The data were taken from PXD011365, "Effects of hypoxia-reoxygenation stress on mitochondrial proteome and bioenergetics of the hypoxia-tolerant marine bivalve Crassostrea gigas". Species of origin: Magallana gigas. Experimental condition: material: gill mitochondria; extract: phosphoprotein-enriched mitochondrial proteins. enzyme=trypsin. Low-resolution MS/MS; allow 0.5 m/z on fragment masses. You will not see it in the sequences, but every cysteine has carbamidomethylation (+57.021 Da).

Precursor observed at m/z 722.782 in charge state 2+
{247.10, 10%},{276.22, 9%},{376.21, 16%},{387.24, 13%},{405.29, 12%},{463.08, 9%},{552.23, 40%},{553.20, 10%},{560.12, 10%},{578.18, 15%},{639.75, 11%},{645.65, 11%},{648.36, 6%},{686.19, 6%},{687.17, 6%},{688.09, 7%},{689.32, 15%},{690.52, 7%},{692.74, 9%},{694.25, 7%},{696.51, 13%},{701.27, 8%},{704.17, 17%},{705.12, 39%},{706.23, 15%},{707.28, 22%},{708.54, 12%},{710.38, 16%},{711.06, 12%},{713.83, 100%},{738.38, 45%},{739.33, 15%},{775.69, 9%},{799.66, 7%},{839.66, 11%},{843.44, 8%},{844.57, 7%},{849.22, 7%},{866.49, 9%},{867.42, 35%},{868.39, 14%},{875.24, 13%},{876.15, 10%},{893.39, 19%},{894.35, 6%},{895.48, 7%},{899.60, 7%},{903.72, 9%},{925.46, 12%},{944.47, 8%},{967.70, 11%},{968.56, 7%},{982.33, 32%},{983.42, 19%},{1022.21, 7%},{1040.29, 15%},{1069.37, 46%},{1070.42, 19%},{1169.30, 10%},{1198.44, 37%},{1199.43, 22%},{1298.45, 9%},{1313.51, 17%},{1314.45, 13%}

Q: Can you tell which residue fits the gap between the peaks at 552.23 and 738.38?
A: The observed gap, 186.15, agrees with the residue mass of tryptophan (W), 186.08.

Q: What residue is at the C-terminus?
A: K = lysine.

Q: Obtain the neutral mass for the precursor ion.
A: The value is 1443.549 Da, the product of (m/z − 1.00728) and 2.

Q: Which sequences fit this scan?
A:
- MDESDEWFEEK (confidence 99%)

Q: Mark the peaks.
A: 247.10: b(2); 276.22: y(2); 376.21: b(3); 387.24: y(3)-H2O; 405.29: y(3); 463.08: b(4); 552.23: y(4); 553.20: y(4) M+1; 560.12: b(5)-H2O; 578.18: b(5); 648.36: y(10)-H2O²⁺; 689.32: b(6)-H2O; 707.28: b(6); 713.83: p-H2O²⁺; 738.38: y(5); 739.33: y(5) M+1; 849.22: y(6)-H2O; 867.42: y(6); 868.39: y(6) M+1; 875.24: b(7)-H2O; 893.39: b(7); 894.35: b(7) M+1; 982.33: y(7); 983.42: y(7) M+1; 1022.21: b(8)-H2O; 1040.29: b(8); 1069.37: y(8); 1070.42: y(8) M+1; 1169.30: b(9); 1198.44: y(9); 1199.43: y(9) M+1; 1298.45: b(10); 1313.51: y(10); 1314.45: y(10) M+1

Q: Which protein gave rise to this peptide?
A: Sorting nexin-2 (CGI_10006533, K1Q9D7), residues 292 to 302; number of other genes with the same peptide: 3.

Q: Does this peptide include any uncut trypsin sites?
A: None were missed.